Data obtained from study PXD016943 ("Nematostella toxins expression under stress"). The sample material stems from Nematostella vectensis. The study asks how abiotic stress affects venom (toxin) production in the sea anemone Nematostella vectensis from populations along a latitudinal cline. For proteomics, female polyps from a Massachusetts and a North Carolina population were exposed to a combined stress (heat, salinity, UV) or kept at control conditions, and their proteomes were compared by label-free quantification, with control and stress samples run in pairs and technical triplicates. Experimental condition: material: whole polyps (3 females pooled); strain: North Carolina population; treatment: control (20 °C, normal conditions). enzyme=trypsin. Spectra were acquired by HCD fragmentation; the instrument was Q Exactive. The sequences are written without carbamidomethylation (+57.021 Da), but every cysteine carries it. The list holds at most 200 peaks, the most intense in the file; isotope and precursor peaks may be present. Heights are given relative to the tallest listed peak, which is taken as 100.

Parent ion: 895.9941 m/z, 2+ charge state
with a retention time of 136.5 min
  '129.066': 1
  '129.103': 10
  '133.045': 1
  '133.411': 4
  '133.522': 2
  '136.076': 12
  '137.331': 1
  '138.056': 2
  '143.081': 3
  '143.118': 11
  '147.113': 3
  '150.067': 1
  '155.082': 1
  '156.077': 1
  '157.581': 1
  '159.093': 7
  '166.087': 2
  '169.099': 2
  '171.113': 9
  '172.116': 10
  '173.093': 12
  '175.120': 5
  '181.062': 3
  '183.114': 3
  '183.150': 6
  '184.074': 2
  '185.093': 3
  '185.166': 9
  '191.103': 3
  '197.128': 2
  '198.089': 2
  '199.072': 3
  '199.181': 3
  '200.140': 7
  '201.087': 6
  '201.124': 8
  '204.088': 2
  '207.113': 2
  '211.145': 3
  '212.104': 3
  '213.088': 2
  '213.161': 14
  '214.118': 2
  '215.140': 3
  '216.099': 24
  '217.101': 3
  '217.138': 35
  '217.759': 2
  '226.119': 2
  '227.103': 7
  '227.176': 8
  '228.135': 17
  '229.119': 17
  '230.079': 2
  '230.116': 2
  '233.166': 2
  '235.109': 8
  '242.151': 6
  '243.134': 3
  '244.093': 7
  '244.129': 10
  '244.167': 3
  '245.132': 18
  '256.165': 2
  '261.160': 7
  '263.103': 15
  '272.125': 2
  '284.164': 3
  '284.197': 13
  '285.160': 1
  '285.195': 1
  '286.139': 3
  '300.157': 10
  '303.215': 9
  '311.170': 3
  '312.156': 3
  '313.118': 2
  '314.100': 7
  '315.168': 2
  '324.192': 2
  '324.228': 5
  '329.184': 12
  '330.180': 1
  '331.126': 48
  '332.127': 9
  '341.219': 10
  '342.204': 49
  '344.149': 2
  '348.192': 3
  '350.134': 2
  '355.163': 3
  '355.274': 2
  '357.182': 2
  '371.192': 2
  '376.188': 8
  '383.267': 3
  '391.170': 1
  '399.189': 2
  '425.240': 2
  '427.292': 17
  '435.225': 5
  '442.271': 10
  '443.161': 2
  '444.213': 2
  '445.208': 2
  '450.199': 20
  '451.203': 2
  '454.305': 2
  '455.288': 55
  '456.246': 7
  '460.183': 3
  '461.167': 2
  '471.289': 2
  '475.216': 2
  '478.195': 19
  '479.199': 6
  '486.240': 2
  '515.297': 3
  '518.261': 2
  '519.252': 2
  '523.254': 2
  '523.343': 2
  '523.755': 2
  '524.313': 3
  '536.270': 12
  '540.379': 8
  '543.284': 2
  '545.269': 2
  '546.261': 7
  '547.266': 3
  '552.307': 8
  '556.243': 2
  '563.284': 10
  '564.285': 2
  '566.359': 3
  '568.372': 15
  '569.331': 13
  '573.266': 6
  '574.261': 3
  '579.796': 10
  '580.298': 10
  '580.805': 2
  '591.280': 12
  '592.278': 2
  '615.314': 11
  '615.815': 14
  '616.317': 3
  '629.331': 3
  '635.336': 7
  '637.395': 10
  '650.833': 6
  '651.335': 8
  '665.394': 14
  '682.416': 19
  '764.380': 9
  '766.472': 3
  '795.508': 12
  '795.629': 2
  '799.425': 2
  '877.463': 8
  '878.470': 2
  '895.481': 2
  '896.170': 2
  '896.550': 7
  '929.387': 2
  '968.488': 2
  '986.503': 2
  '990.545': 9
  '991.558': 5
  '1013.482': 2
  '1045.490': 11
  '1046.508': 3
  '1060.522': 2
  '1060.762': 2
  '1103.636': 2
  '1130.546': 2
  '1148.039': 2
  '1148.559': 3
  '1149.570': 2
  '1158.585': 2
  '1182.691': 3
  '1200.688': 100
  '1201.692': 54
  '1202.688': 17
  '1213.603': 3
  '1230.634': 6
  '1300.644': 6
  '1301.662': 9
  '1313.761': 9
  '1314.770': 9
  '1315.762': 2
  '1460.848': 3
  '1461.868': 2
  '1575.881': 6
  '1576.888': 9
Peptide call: SQDFLPILLEVTSSNK - 90%
Elemental formula: C80H131N19O27; Calculated mass: 1789.9462 Da; Share of listed intensity explained: 45%; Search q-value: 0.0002; Precursor neutral mass: 1789.974 Da; Stretches of unproven order: S1-Q2
Ions assigned: y1-H2O 129.103, y1 147.113, b2-H2O 198.089, b2-NH3 199.072, b2 216.099, b2 13C 217.101, y2-NH3 244.129, y2 261.160, b3-H2O 313.118, b3-NH3 314.100, int. LEV-H2O 324.192, int. LPI 324.228, y3-H2O 330.180, b3 331.126, b3 13C 332.127, int. LEV 342.204, y3 348.192, int. DFL 376.188, y4 435.225, a4 450.199, a4 13C 451.203, int. LLEV 455.288, b4-H2O 460.183, b4-NH3 461.167, b4 478.195, b4 13C 479.199, y5-H2O 518.261, y5-NH3 519.252, y5 536.270, a5 563.284, a5 13C 564.285, int. PILLE 566.359, b5-H2O 573.266, b5-NH3 574.261, b5 591.280, b5 13C 592.278, y6 635.336, y7 764.380, y8 877.463, y8 13C 878.470, y9 990.545, y10 1103.636, y11-H2O 1182.691, y11 1200.688, y11 13C 1201.692, y11 13C2 1202.688, y12 1313.761, y12 13C 1314.770, y12 13C2 1315.762, y13 1460.848, y14 1575.881, y14 13C 1576.888